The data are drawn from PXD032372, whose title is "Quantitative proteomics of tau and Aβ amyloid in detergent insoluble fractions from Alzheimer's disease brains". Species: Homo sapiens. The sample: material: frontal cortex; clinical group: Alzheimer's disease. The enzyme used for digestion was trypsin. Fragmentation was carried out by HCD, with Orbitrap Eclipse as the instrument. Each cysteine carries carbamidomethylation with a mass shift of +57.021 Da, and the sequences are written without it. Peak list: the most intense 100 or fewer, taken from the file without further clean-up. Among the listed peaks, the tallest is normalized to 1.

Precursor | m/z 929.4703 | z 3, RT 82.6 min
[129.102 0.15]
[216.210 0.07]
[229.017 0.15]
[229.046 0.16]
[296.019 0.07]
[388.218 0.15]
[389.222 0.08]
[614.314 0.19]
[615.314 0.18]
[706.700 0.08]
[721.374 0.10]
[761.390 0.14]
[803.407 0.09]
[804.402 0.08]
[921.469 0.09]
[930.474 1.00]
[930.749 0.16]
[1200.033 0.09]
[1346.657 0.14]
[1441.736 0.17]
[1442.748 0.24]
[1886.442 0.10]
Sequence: KVVGSM[+15.9949]PTAGSAGSVPENLNLFPEPGSK
Match confidence: toss-up, 60%
Fragment matches: 129.102: y1-H2O, 388.218: y4, 389.222: y4 isotope, 614.314: y6, 721.374: y13^2, 761.390: y7, 1441.736: y13, 1442.748: b16